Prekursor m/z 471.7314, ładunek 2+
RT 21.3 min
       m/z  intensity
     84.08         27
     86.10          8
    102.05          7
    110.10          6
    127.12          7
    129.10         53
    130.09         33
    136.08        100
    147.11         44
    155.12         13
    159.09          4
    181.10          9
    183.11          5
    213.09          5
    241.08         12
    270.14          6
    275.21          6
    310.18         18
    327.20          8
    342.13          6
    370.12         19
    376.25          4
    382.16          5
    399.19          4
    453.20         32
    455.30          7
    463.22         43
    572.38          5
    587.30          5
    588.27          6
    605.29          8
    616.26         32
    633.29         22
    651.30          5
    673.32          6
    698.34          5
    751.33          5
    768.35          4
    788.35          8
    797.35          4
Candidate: KEYPDYK
Probability: 70%
Other possibilities: none close
Observed mass: 941.448 Da
Fragment assignments: 84.08 immonium K-NH3, 102.05 immonium E, 129.10 y1-H2O, 130.09 y1-NH3, 136.08 immonium Y, 147.11 y1, 213.09 internal PD, 310.18 y2, 463.22 prec-NH3++, 605.29 a5, 616.26 b5-NH3, 633.29 b5, 797.35 y6-NH3

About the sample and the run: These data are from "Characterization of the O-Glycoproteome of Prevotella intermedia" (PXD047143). Organism of origin: Prevotella intermedia ATCC 25611 = DSM 20706. Sample details: strain: ATCC 25611. Digest: trypsin. Recorded on Orbitrap Fusion Lumos.